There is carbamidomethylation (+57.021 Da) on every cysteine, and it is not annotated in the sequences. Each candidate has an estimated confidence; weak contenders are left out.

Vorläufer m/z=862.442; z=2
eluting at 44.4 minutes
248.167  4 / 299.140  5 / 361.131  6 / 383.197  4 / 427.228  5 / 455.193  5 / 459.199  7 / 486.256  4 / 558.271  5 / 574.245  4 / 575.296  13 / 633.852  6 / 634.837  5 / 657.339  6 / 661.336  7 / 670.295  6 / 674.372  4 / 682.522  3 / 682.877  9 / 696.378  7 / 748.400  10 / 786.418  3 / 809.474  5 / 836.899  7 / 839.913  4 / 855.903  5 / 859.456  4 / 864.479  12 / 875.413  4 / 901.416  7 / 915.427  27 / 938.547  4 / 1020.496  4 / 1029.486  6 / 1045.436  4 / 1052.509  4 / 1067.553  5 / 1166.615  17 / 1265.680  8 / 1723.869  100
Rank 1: GGGGMVVVEELEHALAR
Estimated probability: 0.90
Formula: C73H122N22O24S
Calculated mass: 1722.8723 Da
From protein: 3-oxoacyl-[acyl-carrier-protein] synthase 1 (fabB, P0A953)
Organism: Escherichia coli
Observed mass: 1722.869 Da
Residues whose order the peaks leave open: E12-R17
Peak assignments: [(696.38, "y6"), (809.47, "y7"), (1067.55, "y9"), (1166.62, "y10"), (1265.68, "y11"), (682.88, "y12^2"), (748.40, "y13^2"), (459.20, "b6"), (558.27, "b7"), (657.34, "b8"), (915.43, "b10"), (575.30, "y10-NH3^2"), (674.37, "y12-NH3^2"), (1723.87, "precursor")]

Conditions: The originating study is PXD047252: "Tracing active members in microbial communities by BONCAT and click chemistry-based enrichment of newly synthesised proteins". Species listed for the study: Saccharomyces cerevisiae and Escherichia coli str. K-12 substr. W3110. The study develops a workflow to enrich newly synthesised proteins labelled by BONCAT (azidohomoalanine) using click chemistry and streptavidin affinity capture for metaproteomics. It was tested on a mixture of AHA-labelled E. coli shifted from glucose to lactose and unlabelled yeast. It was then applied to a laboratory biogas reactor community shifted from glucose to ethanol. Ball-mill lysis, acetone or methanol/chloroform protein extraction, click-chemistry biotin tagging, enrichment on amino acid-blocked streptavidin beads with DTT elution, FASP tryptic digestion; nanoLC timsTOF Pro in PASEF mode. The sample: extract: newly synthesised protein eluate (amino acid-blocked streptavidin beads). Proteins were digested with trypsin. Which instrument? Bruker Daltonics timsTOF series.